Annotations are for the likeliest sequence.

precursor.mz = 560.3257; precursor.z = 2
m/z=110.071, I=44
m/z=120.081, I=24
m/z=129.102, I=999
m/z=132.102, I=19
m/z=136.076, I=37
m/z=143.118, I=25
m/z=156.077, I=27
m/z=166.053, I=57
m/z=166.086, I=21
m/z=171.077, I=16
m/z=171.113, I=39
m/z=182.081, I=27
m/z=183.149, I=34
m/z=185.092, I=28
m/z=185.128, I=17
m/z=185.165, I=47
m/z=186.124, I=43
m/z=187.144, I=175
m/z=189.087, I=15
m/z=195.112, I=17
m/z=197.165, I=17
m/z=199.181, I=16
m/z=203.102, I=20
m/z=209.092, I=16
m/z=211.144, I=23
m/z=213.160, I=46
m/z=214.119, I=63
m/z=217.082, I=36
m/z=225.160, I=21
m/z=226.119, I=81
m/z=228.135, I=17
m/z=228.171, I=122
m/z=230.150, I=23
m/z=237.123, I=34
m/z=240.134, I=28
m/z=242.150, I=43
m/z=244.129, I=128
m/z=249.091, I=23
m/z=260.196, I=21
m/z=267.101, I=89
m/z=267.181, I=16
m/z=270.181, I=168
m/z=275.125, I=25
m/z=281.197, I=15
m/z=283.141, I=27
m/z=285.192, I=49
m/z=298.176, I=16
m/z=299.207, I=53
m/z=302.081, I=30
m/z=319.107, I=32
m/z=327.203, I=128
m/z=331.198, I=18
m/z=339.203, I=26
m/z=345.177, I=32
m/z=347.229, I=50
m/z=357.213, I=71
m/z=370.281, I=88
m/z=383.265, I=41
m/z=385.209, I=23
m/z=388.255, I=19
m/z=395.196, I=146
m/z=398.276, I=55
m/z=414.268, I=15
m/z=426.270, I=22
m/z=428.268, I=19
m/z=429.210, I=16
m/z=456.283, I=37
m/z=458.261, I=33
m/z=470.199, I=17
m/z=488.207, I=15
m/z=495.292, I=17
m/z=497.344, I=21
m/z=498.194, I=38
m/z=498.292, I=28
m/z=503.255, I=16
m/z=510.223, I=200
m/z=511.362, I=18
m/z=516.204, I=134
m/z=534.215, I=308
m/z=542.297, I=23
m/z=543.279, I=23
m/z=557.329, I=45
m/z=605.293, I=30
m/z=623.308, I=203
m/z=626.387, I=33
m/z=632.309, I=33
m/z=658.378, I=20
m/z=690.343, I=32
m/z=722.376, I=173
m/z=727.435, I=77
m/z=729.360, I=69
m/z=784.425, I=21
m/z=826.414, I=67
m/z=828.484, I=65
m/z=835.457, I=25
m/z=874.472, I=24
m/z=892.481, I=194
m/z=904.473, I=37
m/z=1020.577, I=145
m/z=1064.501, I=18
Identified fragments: 166.05 y1 +M[Oxidation]; 267.10 y2 +T; 395.20 y3 +K; 510.22 y4 +D; 623.31 y5 +I; 722.38 y6 +V; 835.46 y7 +I; 892.48 y8 +G; 1020.58 y9 +K; 228.17 b2 +VK; 285.19 b3 +G; 398.28 b4 +I; 497.34 b5 +V; 203.10 y2-CH4SO; 249.09 y2-H2O; 331.20 y3-CH4SO; 605.29 y5-H2O; 658.38 y6-CH4SO; 828.48 y8-CH4SO; 874.47 y8-H2O; 211.14 b2-NH3; 267.18 b3-H2O; 370.28 a4; 270.18 int. GIV; 299.21 int. KGI; 345.18 int. DKT; 357.21 int. IDK; 383.27 int. GIVI; 456.28 int. VIDK; 458.26 int. IDKT
Possible peptides:
  VKGIVIDKTM[Oxidation] (firm)
Formula: C49H90N12O15S | Theoretical neutral mass: 1118.6369 Da | Mass error: -0.1 ppm | Explained intensity: 37% | Bonds covered: 9 of 9 | Neutral mass: 1118.637 Da

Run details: The analysed material came from Caenorhabditis elegans. Conditions of this sample: strain: syp-4::ha(ie29); gfp::cosa-1(meIs8); genotype: HA-tagged SYP-4, GFP-tagged COSA-1; material: meiotic nuclei from germline; time: young adult (48 hours after L1); medium: peptone-enriched nematode growth medium with E. coli OP50; treatment: bait: anti-HA antibody (SYP-4::HA); extract: anti-HA immunoprecipitation, in-gel digestion. The protein sample was treated with chymotrypsin for digestion.